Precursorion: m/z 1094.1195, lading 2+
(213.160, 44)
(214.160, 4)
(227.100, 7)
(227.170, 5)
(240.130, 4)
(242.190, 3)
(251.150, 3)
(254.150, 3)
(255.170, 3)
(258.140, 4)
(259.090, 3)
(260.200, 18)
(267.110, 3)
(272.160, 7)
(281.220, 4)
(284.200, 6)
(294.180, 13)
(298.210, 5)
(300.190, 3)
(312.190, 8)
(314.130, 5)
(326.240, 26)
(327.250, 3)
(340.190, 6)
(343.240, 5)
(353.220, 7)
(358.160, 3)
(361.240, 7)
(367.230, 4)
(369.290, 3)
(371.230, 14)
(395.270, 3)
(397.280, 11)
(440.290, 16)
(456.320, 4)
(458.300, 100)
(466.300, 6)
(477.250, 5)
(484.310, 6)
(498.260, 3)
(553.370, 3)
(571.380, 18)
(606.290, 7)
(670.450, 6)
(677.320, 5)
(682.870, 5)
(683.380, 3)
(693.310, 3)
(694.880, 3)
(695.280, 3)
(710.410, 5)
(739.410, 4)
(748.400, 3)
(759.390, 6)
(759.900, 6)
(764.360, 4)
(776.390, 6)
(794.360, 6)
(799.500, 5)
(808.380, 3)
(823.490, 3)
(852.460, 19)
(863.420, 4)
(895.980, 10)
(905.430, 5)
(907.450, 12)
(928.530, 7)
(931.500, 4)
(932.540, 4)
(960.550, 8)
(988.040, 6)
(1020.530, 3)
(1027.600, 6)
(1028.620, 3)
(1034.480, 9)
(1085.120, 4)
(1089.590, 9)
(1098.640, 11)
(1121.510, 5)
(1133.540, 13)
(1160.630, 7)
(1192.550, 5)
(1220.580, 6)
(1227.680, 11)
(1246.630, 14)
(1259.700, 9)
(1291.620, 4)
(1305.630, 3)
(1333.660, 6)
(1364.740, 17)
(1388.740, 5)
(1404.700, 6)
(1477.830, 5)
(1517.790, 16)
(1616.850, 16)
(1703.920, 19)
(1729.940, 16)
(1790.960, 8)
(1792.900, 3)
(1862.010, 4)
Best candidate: VLLASPELHEAVEEVLPTLK
Confidence: secure
Modified residues: none
Theoretical neutral mass: 2186.2198 Da
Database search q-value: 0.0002
Protein: Long-chain fatty acid transport protein 2 (Slc27a2, P97524)
Residues: 154-173
Organism: Rattus norvegicus
Measured neutral mass: 2186.224 Da
Order not shown by the fragments: V1-L2, P6-E7, L19-K20
Matched peaks:
| m/z | ion |
|---|---|
| 260.200 | y2 |
| 361.240 | y3 |
| 458.300 | y4 |
| 571.380 | y5 |
| 670.450 | y6 |
| 799.500 | y7 |
| 928.530 | y8 |
| 1027.600 | y9 |
| 1098.640 | y10 |
| 1227.680 | y11 |
| 1364.740 | y12 |
| 682.870 | y12^2+ |
| 1477.830 | y13 |
| 739.410 | y13^2+ |
| 1703.920 | y15 |
| 852.460 | y15^2+ |
| 1790.960 | y16 |
| 895.980 | y16^2+ |
| 1862.010 | y17 |
| 931.500 | y17^2+ |
| 988.040 | y18^2+ |
| 213.160 | b2 |
| 326.240 | b3 |
| 397.280 | b4 |
| 484.310 | b5 |
| 710.410 | b7 |
| 823.490 | b8 |
| 960.550 | b9 |
| 1089.590 | b10 |
| 1160.630 | b11 |
| 1259.700 | b12 |
| 1388.740 | b13 |
| 694.880 | b13^2+ |
| 1517.790 | b14 |
| 759.390 | b14^2+ |
| 1616.850 | b15 |
| 1729.940 | b16 |
| 343.240 | y3-H2O |
| 440.290 | y4-H2O |
| 553.370 | y5-H2O |
| 466.300 | b5-H2O |
| 456.320 | a5 |
| 1085.120 | precursor-H2O^2+ |
| 251.150 | int(LH) |
| 254.150 | int(LAS-H2O) |
| 259.090 | int(EE) |
| 267.110 | int(HE) |
| 272.160 | int(LAS) |
| 294.180 | int(LPT-H2O) |
| 298.210 | int(LLA) |
| 312.190 | int(LPT) |
| 358.160 | int(VEE) |
| 606.290 | int(PELHE) |
| 677.320 | int(PELHEA) |

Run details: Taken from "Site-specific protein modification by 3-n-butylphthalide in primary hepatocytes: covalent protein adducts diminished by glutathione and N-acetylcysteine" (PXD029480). This sample is of Rattus norvegicus origin. The digesting enzyme was trypsin. Spectrometer: Q Exactive HF-X.